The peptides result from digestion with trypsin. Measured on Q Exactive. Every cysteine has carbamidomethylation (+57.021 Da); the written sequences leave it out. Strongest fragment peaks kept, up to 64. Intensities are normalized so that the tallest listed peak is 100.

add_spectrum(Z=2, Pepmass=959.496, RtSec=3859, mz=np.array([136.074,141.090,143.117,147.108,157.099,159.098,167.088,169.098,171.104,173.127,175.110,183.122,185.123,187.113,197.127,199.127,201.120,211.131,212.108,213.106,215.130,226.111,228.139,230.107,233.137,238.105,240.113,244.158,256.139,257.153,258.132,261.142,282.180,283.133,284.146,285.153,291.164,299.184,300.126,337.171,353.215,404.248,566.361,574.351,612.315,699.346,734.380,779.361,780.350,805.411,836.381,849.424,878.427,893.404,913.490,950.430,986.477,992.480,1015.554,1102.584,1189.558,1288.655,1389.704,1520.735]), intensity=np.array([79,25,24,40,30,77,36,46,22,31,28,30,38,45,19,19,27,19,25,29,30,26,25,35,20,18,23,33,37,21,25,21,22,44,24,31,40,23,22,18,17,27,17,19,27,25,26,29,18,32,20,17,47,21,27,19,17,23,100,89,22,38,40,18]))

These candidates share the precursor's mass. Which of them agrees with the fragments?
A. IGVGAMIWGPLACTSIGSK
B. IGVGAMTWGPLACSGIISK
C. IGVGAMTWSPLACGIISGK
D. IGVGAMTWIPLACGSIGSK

Candidate C.

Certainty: confident
Identified fragments: a2 (143.117) | internal PLA (282.180) | internal GVGA (285.153) | y3 (291.164) | y4 (404.248) | y6 (574.351) | b7-H2O (612.315) | y7 (734.380) | y8 (805.411) | y10 (1015.554) | y11 (1102.584) | y12 (1288.655) | y13 (1389.704) | y14 (1520.735)